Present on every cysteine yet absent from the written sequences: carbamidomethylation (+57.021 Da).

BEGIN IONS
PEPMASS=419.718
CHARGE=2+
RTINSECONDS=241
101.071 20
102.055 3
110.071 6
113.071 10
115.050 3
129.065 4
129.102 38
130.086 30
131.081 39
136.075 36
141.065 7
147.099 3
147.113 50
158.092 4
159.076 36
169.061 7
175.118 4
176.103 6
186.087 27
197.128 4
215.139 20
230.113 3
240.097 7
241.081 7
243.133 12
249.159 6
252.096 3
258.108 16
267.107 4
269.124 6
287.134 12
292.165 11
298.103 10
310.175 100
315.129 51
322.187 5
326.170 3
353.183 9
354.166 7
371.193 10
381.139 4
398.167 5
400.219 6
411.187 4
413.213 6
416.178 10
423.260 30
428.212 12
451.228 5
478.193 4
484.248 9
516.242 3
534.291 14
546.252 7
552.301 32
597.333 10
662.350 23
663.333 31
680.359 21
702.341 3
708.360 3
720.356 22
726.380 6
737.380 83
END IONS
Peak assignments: immonium Q at 101.07, immonium E at 102.06, y1-H2O at 129.10, y1-NH3 at 130.09, a2 at 131.08, immonium Y at 136.08, b2-H2O at 141.07, y1 at 147.11, int. GQ-CO at 158.09, b2 at 159.08, int. GQ at 186.09, int. EI-CO at 215.14, int. QE-CO at 230.11, int. QE-H2O at 240.10, int. EI at 243.13, int. QE at 258.11, b3-H2O at 269.12, b3 at 287.13, y2-H2O at 292.17, y2 at 310.18, int. GQE at 315.13, int. QEI-H2O at 353.18, int. QEI at 371.19, b4-H2O at 398.17, b4 at 416.18, y3 at 423.26, int. GQEI at 428.21, y4-H2O at 534.29, y4 at 552.30, y5-H2O at 662.35, y5-NH3 at 663.33, y5 at 680.36, y6-NH3 at 720.36, y6 at 737.38
Candidate: TGQEIYK
Est. probability: 0.99
Mods: none
Intensity explained: 83%
Bonds covered: 6 of 6
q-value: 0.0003
Precursor neutral mass: 837.421 Da

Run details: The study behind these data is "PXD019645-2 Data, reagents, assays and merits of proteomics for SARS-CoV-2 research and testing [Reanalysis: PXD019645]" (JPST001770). The peptides come from proteins digested with trypsin. For these measurements the instrument was Orbitrap Fusion Lumos.